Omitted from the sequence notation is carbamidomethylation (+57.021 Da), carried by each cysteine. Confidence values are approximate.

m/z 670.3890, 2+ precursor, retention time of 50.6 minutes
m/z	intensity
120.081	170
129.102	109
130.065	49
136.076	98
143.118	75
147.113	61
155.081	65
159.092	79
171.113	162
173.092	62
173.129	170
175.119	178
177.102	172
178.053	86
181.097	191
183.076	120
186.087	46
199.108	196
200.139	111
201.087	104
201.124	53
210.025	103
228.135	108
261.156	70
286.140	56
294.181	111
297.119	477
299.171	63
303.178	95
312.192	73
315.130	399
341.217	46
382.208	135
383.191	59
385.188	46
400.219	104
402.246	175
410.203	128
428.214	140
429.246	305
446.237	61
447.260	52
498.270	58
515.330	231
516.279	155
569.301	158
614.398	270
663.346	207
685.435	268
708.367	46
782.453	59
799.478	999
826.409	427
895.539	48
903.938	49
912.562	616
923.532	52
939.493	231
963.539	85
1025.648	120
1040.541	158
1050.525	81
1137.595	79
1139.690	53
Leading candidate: EANLLNAVIVQR
Match probability: 0.99
Alternative assignments: none found
Molecular formula: C58H102N18O18; Theoretical neutral mass: 1338.7619 Da; Mass error: +1.1 ppm; Share of listed intensity explained: 55%; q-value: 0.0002; Residues the ladder does not order: E1-A2
Peak assignments:
- internal AV-CO, 143.118
- internal AV, 171.113
- a2, 173.092
- y1, 175.119
- b2-H2O, 183.076
- internal AN, 186.087
- internal NL-CO, 200.139
- b2, 201.087
- internal NL, 228.135
- b3-H2O, 297.119
- internal ANL, 299.171
- y2, 303.178
- b3, 315.130
- internal NLL, 341.217
- a4, 400.219
- y3, 402.246
- b4-H2O, 410.203
- b4, 428.214
- y4, 515.330
- y5, 614.398
- y6, 685.435
- b7-H2O, 708.367
- y7-NH3, 782.453
- y7, 799.478
- y8-NH3, 895.539
- y8, 912.562
- y9, 1025.648
- y10, 1139.690
Further peaks fit a co-eluting peptide: GFPTIYFSPANK (2+, m/z 671.35): y1 147.113, y2 261.156, y4 429.246, b5 516.279, y6 663.346, b7 826.409, y8 939.493, y9 1040.541, y10 1137.595

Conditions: Sample origin: Homo sapiens. Single oocytes lysed in RapiGest, reduced with DTT, alkylated with iodoacetamide, digested with trypsin, desalted on StageTips; label-free LC-MS/MS on a Q Exactive HF. Recorded for this sample: material: oocyte (single cell); time: metaphase II; treatment: in vitro maturation. Enzymatic digestion was performed using trypsin. The peptide ions were fragmented by HCD; the mass spectrometer was Q Exactive HF.